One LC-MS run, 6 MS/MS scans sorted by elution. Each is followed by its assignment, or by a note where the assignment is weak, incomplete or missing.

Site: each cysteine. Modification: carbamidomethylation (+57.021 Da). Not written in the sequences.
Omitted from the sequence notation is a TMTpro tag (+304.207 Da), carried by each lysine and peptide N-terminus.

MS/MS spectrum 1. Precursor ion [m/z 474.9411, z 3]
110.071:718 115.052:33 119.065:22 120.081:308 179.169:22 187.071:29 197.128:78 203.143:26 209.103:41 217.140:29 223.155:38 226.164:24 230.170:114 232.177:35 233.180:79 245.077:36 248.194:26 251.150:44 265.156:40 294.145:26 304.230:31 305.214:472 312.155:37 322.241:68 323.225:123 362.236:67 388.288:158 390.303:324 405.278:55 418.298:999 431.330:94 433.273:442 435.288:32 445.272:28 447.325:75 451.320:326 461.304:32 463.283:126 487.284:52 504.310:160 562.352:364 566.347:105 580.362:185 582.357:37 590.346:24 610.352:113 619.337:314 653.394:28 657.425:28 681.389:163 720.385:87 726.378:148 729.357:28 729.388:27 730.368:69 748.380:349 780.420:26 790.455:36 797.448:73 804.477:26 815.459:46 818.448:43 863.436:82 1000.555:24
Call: QADEIE[Dehydrated]K
How sure: 75%
Not ruled out: QADE[Dehydrated]IEK - 5%
Same sequence; the site is what is uncertain.
Observed mass: 1421.801 Da
Annotation (top candidate):
110.071 718 ?
115.052 33 ?
119.065 22 ?
120.081 308 ?
179.169 22 ?
187.071 29 ?
197.128 78 ?
203.143 26 ?
209.103 41 ?
217.140 29 ?
223.155 38 ?
226.164 24 y1^2+
230.170 114 ?
232.177 35 ?
233.180 79 ?
245.077 36 ?
248.194 26 ?
251.150 44 ?
265.156 40 ?
294.145 26 ?
304.230 31 ?
305.214 472 whole tag
312.155 37 ?
322.241 68 ?
323.225 123 ?
362.236 67 ?
388.288 158 ?
390.303 324 ?
405.278 55 a1
418.298 999 ?
431.330 94 ?
433.273 442 b1
435.288 32 ?
445.272 28 ?
447.325 75 ?
451.320 326 y1
461.304 32 ?
463.283 126 ?
487.284 52 b2-NH3
504.310 160 b2
562.352 364 y2
566.347 105 ?
580.362 185 ?
582.357 37 ?
590.346 24 ?
610.352 113 ?
619.337 314 b3
653.394 28 ?
657.425 28 y3-H2O
681.389 163 ?
720.385 87 a4
726.378 148 ?
729.357 28 ?
729.388 27 ?
730.368 69 b4-H2O
748.380 349 b4
780.420 26 ?
790.455 36 ?
797.448 73 ?
804.477 26 y4
815.459 46 ?
818.448 43 ?
863.436 82 ?
1000.555 24 ?

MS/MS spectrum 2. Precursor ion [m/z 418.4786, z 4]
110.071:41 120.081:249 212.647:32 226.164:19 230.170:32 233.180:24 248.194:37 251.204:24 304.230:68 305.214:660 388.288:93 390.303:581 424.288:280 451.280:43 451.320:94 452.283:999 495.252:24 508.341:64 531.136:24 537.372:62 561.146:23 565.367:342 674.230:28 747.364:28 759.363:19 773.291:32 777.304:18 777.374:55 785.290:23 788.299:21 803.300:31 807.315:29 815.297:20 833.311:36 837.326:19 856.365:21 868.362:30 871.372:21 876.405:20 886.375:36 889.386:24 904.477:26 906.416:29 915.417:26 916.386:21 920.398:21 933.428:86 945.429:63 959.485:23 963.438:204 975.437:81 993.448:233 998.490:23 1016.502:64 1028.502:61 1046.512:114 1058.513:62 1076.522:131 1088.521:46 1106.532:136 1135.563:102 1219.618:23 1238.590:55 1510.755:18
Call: FLLSESGSGK plus a calcium ion in place of two protons (+37.947 Da), site not determined
How sure: 90%
Observed mass: 1669.885 Da
Annotation:
110.071 41 ?
120.081 249 imm F
212.647 32 ?
226.164 19 y1^2+
230.170 32 ?
233.180 24 ?
248.194 37 ?
251.204 24 ?
304.230 68 ?
305.214 660 whole tag
388.288 93 ?
390.303 581 ?
424.288 280 a1
451.280 43 ?
451.320 94 y1
452.283 999 b1
495.252 24 ?
508.341 64 y2
531.136 24 ?
537.372 62 a2
561.146 23 ?
565.367 342 b2
674.230 28 ?
747.364 28 ?
759.363 19 ?
773.291 32 ?
777.304 18 ?
777.374 55 ?
785.290 23 ?
788.299 21 ?
803.300 31 ?
807.315 29 ?
815.297 20 ?
833.311 36 ?
837.326 19 ?
856.365 21 ?
868.362 30 ?
871.372 21 ?
876.405 20 ?
886.375 36 ?
889.386 24 y6-NH3
904.477 26 ?
906.416 29 y6
915.417 26 ?
916.386 21 ?
920.398 21 ?
933.428 86 ?
945.429 63 ?
959.485 23 ?
963.438 204 ?
975.437 81 y7-H2O
993.448 233 y7
998.490 23 ?
1016.502 64 ?
1028.502 61 ?
1046.512 114 ?
1058.513 62 b7-H2O
1076.522 131 b7
1088.521 46 y8-H2O
1106.532 136 y8
1135.563 102 ?
1219.618 23 y9
1238.590 55 ?
1510.755 18 ?

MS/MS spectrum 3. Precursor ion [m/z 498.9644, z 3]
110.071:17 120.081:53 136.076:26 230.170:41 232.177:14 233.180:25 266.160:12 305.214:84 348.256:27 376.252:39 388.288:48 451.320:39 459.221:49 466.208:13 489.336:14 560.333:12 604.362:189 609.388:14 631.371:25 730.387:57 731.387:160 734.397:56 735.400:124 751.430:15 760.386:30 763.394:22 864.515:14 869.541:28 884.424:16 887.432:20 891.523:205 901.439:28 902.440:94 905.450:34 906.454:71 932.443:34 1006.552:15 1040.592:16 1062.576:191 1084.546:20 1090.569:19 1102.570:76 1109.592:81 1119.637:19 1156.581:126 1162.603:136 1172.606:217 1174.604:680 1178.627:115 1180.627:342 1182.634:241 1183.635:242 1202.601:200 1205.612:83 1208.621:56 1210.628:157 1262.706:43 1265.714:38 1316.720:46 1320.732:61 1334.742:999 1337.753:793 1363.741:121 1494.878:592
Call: no peptide assigned
Observed mass: 1493.871 Da

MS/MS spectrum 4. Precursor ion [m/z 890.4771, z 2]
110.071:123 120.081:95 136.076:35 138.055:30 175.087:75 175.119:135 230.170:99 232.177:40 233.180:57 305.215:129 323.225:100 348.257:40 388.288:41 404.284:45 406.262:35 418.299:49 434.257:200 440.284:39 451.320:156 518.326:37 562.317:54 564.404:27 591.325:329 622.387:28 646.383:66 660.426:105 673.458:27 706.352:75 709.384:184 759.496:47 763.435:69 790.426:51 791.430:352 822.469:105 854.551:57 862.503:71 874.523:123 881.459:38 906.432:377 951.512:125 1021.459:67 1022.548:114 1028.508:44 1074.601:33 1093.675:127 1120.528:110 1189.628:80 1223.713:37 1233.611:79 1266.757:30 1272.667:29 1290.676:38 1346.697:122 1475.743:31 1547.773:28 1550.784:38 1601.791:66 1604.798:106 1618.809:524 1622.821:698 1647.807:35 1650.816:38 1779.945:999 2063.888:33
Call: ELIVDAEDTW[Oxidation]IR
How sure: 75%
Observed mass: 1778.940 Da
Annotation:
110.071 123 ?
120.081 95 ?
136.076 35 ?
138.055 30 ?
175.087 75 ?
175.119 135 y1
230.170 99 ?
232.177 40 ?
233.180 57 ?
305.215 129 whole tag
323.225 100 ?
348.257 40 ?
388.288 41 ?
404.284 45 ?
406.262 35 a1
418.299 49 ?
434.257 200 b1
440.284 39 ?
451.320 156 ?
518.326 37 ?
562.317 54 ?
564.404 27 ?
591.325 329 y4
622.387 28 ?
646.383 66 ?
660.426 105 b3
673.458 27 ?
706.352 75 y5
709.384 184 ?
759.496 47 b4
763.435 69 ?
790.426 51 ?
791.430 352 ?
822.469 105 ?
854.551 57 ?
862.503 71 ?
874.523 123 b5
881.459 38 ?
906.432 377 y7
951.512 125 ?
1021.459 67 y8
1022.548 114 ?
1028.508 44 ?
1074.601 33 b7
1093.675 127 ?
1120.528 110 y9
1189.628 80 b8
1223.713 37 ?
1233.611 79 y10
1266.757 30 ?
1272.667 29 b9-H2O
1290.676 38 b9
1346.697 122 y11
1475.743 31 ?
1547.773 28 ?
1550.784 38 ?
1601.791 66 ?
1604.798 106 ?
1618.809 524 ?
1622.821 698 ?
1647.807 35 ?
1650.816 38 ?
1779.945 999 precursor
2063.888 33 ?

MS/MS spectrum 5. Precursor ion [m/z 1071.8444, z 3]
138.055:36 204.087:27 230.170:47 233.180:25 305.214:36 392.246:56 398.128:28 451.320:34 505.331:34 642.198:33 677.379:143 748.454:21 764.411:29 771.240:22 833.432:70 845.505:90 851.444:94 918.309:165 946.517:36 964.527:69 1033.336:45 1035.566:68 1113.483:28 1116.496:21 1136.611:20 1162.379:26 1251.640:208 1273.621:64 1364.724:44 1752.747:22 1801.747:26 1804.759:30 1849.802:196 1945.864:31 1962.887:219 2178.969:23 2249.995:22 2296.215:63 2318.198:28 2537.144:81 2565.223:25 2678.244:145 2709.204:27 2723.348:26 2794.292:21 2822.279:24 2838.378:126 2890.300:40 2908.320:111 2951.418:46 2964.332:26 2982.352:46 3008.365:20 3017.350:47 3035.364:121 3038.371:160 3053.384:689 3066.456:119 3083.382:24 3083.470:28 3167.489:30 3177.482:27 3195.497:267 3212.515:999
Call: SLGDSSLATDLPSAKEDFEEDNNE with a sodium ion in place of a proton (+21.982 Da); the site is not settled
How sure: 90%
Observed mass: 3212.511 Da
Annotation:
138.055 36 ?
204.087 27 ?
230.170 47 ?
233.180 25 ?
305.214 36 whole tag
392.246 56 b1
398.128 28 ?
451.320 34 ?
505.331 34 b2
642.198 33 y5
677.379 143 b4
748.454 21 ?
764.411 29 b5
771.240 22 y6
833.432 70 b6-H2O
845.505 90 ?
851.444 94 b6
918.309 165 y7
946.517 36 b7-H2O
964.527 69 b7
1033.336 45 y8
1035.566 68 b8
1113.483 28 ?
1116.496 21 y17-H2O^2+
1136.611 20 b9
1162.379 26 y9
1251.640 208 b10
1273.621 64 ?
1364.724 44 b11
1752.747 22 y12
1801.747 26 ?
1804.759 30 ?
1849.802 196 y13
1945.864 31 y14-NH3
1962.887 219 y14
2178.969 23 y16
2249.995 22 y17
2296.215 63 b17
2318.198 28 ?
2537.144 81 y20
2565.223 25 ?
2678.244 145 ?
2709.204 27 y22
2723.348 26 ?
2794.292 21 ?
2822.279 24 y23
2838.378 126 b21
2890.300 40 ?
2908.320 111 ?
2951.418 46 ?
2964.332 26 ?
2982.352 46 ?
3008.365 20 ?
3017.350 47 ?
3035.364 121 ?
3038.371 160 ?
3053.384 689 ?
3066.456 119 b23
3083.382 24 ?
3083.470 28 ?
3167.489 30 ?
3177.482 27 ?
3195.497 267 ?
3212.515 999 ?

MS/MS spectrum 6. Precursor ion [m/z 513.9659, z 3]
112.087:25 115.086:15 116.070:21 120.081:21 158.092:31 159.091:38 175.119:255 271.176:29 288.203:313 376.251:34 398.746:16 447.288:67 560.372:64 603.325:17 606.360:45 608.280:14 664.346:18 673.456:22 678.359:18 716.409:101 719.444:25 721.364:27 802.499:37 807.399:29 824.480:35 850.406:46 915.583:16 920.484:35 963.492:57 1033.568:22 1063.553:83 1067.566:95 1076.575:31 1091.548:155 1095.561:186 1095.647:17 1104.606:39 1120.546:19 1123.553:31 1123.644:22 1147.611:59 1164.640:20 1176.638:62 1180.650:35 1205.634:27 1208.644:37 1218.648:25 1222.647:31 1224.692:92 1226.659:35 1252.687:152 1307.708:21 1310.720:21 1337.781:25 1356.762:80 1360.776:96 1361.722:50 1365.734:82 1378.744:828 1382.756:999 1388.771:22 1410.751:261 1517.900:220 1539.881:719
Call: AALLELWELR + a sodium ion in place of a proton (+21.982 Da) (site open)
How sure: 90%
Observed mass: 1538.876 Da
Annotation:
112.087 25 imm R-NH3
115.086 15 ?
116.070 21 ?
120.081 21 ?
158.092 31 y1-NH3
159.091 38 imm W
175.119 255 y1
271.176 29 y2-NH3
288.203 313 y2
376.251 34 b1
398.746 16 ?
447.288 67 b2
560.372 64 b3
603.325 17 y4
606.360 45 ?
608.280 14 ?
664.346 18 ?
673.456 22 b4
678.359 18 ?
716.409 101 y5
719.444 25 ?
721.364 27 ?
802.499 37 ?
807.399 29 ?
824.480 35 b5
850.406 46 y6-NH3
915.583 16 ?
920.484 35 ?
963.492 57 y7-NH3
1033.568 22 ?
1063.553 83 ?
1067.566 95 ?
1076.575 31 y8-NH3
1091.548 155 ?
1095.561 186 ?
1095.647 17 a7
1104.606 39 ?
1120.546 19 ?
1123.553 31 ?
1123.644 22 b7
1147.611 59 y9-NH3
1164.640 20 y9
1176.638 62 ?
1180.650 35 ?
1205.634 27 ?
1208.644 37 ?
1218.648 25 ?
1222.647 31 ?
1224.692 92 a8
1226.659 35 ?
1252.687 152 b8
1307.708 21 ?
1310.720 21 ?
1337.781 25 ?
1356.762 80 ?
1360.776 96 ?
1361.722 50 ?
1365.734 82 ?
1378.744 828 ?
1382.756 999 ?
1388.771 22 ?
1410.751 261 ?
1517.900 220 ?
1539.881 719 precursor

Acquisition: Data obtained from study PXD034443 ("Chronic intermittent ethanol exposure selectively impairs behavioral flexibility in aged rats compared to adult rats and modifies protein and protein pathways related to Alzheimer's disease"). The sample derives from Rattus norvegicus. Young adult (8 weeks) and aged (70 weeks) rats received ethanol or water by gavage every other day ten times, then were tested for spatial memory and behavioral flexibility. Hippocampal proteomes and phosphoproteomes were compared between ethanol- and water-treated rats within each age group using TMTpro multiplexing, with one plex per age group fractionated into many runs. Proteolytic enzyme: trypsin. Which instrument? Q Exactive HF.